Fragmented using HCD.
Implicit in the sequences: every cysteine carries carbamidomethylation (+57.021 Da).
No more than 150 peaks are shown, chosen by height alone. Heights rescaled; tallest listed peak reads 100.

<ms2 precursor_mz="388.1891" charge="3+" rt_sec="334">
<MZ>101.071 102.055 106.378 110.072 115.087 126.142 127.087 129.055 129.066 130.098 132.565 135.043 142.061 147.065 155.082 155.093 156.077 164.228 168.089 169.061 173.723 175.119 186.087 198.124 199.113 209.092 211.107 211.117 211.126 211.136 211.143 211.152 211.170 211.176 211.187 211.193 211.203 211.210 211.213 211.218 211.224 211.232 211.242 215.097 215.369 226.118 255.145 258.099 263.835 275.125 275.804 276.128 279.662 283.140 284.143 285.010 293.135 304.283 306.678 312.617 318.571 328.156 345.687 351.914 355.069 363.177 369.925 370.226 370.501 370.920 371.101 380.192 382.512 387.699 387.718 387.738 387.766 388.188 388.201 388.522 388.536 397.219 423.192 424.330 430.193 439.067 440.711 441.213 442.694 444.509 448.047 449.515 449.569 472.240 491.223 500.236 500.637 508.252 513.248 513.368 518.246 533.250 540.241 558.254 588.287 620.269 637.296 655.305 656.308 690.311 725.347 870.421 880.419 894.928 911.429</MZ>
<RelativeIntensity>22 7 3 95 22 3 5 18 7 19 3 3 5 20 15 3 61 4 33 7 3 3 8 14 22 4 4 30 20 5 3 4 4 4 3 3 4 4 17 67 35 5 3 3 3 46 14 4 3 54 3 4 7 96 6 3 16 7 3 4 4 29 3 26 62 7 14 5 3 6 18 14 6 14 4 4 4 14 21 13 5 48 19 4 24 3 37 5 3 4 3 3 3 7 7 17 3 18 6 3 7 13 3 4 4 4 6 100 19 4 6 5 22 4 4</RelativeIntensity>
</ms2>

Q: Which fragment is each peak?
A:
156.08  y1
293.14  y2
430.19  y3
558.25  y4
655.31  y5
328.16  y5(2+)
880.42  y7
440.71  y7(2+)
533.25  y9(2+)
155.08  b2
283.14  b3
380.19  b4
508.25  b5
870.42  b8
275.13  y2-H2O
540.24  y4-H2O
491.22  b5-NH3
127.09  a2
255.15  a3
382.51  parent-NH3(3+)
388.19  parent(3+)
363.18  int(PQH)
500.24  int(PQHH)
588.29  int(PQPQH)
725.35  int(PQPQHH)
101.07  imm. Q
110.07  imm. H
276.13  y2-H2O 13C
284.14  b3 13C
388.52  parent(3+) 13C
441.21  y7(2+) 13C
656.31  y5 13C

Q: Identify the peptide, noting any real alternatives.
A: PGQPQPQHHH
Probability correct: 99%
Other candidates: nothing close

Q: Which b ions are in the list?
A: b2, b3, b4, b5 and b8.